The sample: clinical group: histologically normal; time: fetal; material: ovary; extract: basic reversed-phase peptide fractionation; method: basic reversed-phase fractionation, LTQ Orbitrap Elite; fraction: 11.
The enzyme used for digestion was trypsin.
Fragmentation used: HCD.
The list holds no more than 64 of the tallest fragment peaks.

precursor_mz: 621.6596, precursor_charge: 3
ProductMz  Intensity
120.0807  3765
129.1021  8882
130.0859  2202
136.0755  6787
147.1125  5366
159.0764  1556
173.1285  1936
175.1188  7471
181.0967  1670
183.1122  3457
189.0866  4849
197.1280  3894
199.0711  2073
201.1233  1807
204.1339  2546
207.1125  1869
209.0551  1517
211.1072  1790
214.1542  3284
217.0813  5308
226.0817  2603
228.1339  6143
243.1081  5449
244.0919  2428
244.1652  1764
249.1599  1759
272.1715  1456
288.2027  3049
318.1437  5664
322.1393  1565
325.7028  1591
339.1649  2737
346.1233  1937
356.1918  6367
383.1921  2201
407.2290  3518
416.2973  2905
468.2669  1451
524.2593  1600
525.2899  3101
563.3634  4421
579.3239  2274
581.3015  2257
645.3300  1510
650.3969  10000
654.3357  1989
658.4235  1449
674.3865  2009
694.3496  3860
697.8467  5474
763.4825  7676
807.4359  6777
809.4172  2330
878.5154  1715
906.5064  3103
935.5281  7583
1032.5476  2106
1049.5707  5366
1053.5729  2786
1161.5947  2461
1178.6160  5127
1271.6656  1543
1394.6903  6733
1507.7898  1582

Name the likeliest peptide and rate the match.
INQLSEENGDLSFKLR
ID confidence: 0.99

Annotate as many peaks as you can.
immonium F = 120.0807; int(LS-CO) = 173.1285; y1 = 175.1188; int(LS-H2O) = 183.1122; int(SE-CO) = 189.0866; int(SE-H2O) = 199.0711; int(LS) = 201.1233; b2-NH3 = 211.1072; int(SE) = 217.0813; int(EN-H2O) = 226.0817; b2 = 228.1339; int(NQ) = 243.1081; int(EN) = 244.0919; y2 = 288.2027; y5++ = 325.7028; b3-NH3 = 339.1649; int(SEE) = 346.1233; b3 = 356.1918; y3 = 416.2973; y8++ = 468.2669; y9++ = 525.2899; y4 = 563.3634; y10-NH3++ = 581.3015; y11-H2O++ = 645.3300; y5 = 650.3969; y11++ = 654.3357; y12++ = 697.8467; y6 = 763.4825; y14-H2O++ = 809.4172; y7 = 878.5154; y8 = 935.5281; y9-NH3 = 1032.5476; y9 = 1049.5707; y10-NH3 = 1161.5947; y10 = 1178.6160; y12 = 1394.6903

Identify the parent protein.
Nuclear mitotic apparatus protein 1 (NUMA1, Q14980), residues 313 to 328.

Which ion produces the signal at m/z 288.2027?
m/z 288.2027 = y2; the last 2 residues (LR), charge 1+.